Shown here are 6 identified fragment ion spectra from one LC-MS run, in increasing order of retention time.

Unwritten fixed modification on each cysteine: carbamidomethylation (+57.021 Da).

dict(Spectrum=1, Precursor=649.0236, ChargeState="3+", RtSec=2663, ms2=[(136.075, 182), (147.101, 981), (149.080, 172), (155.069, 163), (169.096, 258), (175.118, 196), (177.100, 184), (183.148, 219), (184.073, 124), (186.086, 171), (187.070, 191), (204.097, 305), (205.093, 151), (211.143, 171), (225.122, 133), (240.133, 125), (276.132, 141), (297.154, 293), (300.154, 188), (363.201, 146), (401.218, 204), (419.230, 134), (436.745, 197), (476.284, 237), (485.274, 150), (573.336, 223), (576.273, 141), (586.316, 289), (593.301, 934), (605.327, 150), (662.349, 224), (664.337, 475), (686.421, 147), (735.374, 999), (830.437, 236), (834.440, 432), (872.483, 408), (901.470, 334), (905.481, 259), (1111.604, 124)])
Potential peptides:
1) PLPPPAIEGPAAVAAPAYSR (prob. 99%)
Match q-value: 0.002
Assignments: 136.075 (imm(Y)) | 169.096 (int. PA) | 175.118 (y1) | 183.148 (a2) | 187.070 (int. EG) | 211.143 (b2) | 240.133 (int. PAA) | 297.154 (y5++) | 300.154 (int. IEG) | 363.201 (int. PPPA) | 476.284 (int. PPPAI) | 573.336 (b6) | 576.273 (y5-NH3) | 593.301 (y5) | 605.327 (int. PPPAIE) | 664.337 (y6) | 686.421 (b7) | 735.374 (y7) | 834.440 (y8) | 872.483 (b9) | 905.481 (y9) | 1111.604 (b12)

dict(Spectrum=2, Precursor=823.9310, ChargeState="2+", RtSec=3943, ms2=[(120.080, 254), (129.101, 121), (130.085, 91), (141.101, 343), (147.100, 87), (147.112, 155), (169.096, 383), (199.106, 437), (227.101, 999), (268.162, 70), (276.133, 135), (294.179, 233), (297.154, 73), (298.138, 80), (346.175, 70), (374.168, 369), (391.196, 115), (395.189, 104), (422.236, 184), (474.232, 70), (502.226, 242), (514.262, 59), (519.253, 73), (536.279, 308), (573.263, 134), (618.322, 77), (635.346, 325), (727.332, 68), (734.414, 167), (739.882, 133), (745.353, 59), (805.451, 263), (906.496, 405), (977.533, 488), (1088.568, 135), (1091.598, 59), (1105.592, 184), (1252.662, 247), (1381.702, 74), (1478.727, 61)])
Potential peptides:
1) PAPEFQATAVVNGAFK (prob. 99%)
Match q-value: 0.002
Assignments: 120.080 (imm(F)) | 129.101 (y1-H2O) | 130.085 (y1-NH3) | 141.101 (a2) | 147.112 (y1) | 169.096 (b2) | 199.106 (int. PE-CO) | 227.101 (int. PE) | 276.133 (int. FQ) | 294.179 (y2) | 298.138 (int. APE) | 374.168 (int. PEF) | 395.189 (b4) | 422.236 (y4) | 502.226 (int. PEFQ) | 519.253 (y5-NH3) | 536.279 (y5) | 573.263 (int. PEFQA) | 618.322 (y6-NH3) | 635.346 (y6) | 734.414 (y7) | 739.882 (y14++) | 805.451 (y8) | 906.496 (y9) | 977.533 (y10) | 1088.568 (y11-NH3) | 1105.592 (y11) | 1252.662 (y12) | 1381.702 (y13)

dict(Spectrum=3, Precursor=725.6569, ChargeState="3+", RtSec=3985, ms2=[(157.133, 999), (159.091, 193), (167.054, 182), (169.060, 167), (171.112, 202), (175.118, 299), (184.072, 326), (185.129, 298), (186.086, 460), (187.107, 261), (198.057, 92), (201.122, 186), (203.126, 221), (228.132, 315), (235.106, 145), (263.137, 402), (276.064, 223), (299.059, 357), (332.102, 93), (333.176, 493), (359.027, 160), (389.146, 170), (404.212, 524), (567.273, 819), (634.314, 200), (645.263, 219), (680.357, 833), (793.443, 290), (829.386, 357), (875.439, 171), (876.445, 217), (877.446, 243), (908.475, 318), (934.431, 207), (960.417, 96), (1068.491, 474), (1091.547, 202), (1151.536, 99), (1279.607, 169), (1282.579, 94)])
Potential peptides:
1) ALGGGCELAMM(+15.99)CDIIYAGEK (prob. 90%)
2) ALGGGCELAM(+15.99)MCDIIYAGEK (prob. 10%)
Same sequence; the site is what is uncertain.
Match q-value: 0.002
Assignments (best match): 157.133 (a2) | 171.112 (int. LG) | 185.129 (b2) | 228.132 (int. LGG) | 235.106 (int. YA) | 276.064 (int. CD) | 332.102 (int. GGGC) | 333.176 (y3) | 389.146 (int. CDI) | 404.212 (y4) | 567.273 (y5) | 645.263 (b7) | 680.357 (y6) | 793.443 (y7) | 829.386 (b9) | 908.475 (y8) | 960.417 (b10) | 1068.491 (y9) | 1151.536 (y10-CH4SO) | 1282.579 (y11-CH4SO)

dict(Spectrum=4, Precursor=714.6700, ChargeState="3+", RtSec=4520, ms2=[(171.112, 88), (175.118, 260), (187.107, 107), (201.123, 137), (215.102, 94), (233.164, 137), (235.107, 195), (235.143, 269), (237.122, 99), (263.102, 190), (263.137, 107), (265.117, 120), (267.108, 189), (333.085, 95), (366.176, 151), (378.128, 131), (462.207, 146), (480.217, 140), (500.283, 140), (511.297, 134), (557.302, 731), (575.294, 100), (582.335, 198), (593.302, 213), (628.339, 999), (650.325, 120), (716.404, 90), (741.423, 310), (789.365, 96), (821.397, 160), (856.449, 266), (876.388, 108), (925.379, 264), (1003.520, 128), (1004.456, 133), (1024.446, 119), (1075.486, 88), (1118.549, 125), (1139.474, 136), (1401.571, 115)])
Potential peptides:
1) EHVNLGCDVDFDIAGPS(+27.99)IR (prob. 85%)
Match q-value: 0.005
Assignments: 171.112 (int. LG) | 175.118 (y1) | 187.107 (int. DV-CO) | 215.102 (int. DV) | 235.107 (int. DF-CO) | 263.102 (int. DF) | 267.108 (b2) | 333.085 (int. GCD) | 366.176 (b3) | 378.128 (int. DFD) | 462.207 (b4-H2O) | 480.217 (b4) | 500.283 (y4) | 557.302 (y5) | 575.294 (b5-H2O) | 593.302 (b5) | 628.339 (y6) | 650.325 (b6) | 741.423 (y7) | 856.449 (y8) | 925.379 (b8) | 1003.520 (y9) | 1024.446 (b9) | 1118.549 (y10) | 1139.474 (b10) | 1401.571 (b12)

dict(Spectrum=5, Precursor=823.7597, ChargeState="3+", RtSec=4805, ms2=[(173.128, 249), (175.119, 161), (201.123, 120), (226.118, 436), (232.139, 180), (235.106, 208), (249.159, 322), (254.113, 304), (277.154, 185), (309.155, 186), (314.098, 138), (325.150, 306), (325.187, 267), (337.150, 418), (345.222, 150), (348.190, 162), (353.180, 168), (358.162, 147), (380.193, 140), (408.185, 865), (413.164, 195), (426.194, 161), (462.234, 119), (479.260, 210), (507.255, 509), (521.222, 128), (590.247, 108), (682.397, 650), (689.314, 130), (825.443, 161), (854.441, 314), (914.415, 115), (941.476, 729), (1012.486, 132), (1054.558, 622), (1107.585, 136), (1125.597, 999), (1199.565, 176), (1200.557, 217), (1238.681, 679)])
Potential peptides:
1) D(-18.01)GVATVYIEDSVIALSGDHSIIGR (prob. 85%)
Assignments: 173.128 (int. TV-CO) | 175.119 (y1) | 201.123 (int. TV) | 226.118 (a3) | 232.139 (y2) | 249.159 (int. YI-CO) | 254.113 (b3) | 277.154 (int. YI) | 325.150 (b4) | 345.222 (y3) | 358.162 (int. IED) | 408.185 (b5-H2O) | 426.194 (b5) | 462.234 (y9-H2O++) | 507.255 (b6-H2O) | 521.222 (int. YIED) | 682.397 (y6) | 854.441 (y8) | 941.476 (y9) | 1054.558 (y10) | 1107.585 (y11-H2O) | 1125.597 (y11) | 1238.681 (y12)

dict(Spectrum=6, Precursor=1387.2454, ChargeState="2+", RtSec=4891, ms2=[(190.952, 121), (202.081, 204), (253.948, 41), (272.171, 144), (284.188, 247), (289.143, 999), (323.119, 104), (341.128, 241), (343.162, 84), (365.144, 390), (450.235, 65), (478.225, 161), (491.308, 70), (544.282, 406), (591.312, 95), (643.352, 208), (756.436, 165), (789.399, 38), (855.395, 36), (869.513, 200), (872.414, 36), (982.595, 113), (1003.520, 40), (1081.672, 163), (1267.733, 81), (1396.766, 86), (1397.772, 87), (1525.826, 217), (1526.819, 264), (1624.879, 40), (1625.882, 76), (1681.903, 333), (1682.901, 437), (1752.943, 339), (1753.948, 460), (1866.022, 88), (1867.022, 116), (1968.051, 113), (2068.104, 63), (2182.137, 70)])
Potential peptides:
1) SNYLLNTTIAGVEEADVILLVGTNPR picked at isotope +1 (prob. 98%)
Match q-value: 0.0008
Assignments: 202.081 (b2) | 272.171 (y2) | 365.144 (b3) | 450.235 (a4) | 478.225 (b4) | 544.282 (y5) | 591.312 (b5) | 643.352 (y6) | 756.436 (y7) | 869.513 (y8) | 982.595 (y9) | 1003.520 (b9-NH3) | 1081.672 (y10) | 1267.733 (y12) | 1396.766 (y13) | 1397.772 (y13 isotope) | 1525.826 (y14) | 1526.819 (y14 isotope) | 1624.879 (y15) | 1625.882 (y15 isotope) | 1681.903 (y16) | 1682.901 (y16 isotope) | 1752.943 (y17) | 1753.948 (y17 isotope) | 1866.022 (y18) | 1867.022 (y18 isotope) | 2068.104 (y20) | 2182.137 (y21)

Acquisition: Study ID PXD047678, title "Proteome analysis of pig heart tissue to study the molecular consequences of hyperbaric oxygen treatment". Species of origin: Sus scrofa domesticus. Sample details: material: heart tissue (left ventricle); treatment: control (normobaric ventilation); extract: Triton X-100 insoluble pellet (myofilaments). Protease for the digest: trypsin. Acquisition: HCD on Q Exactive.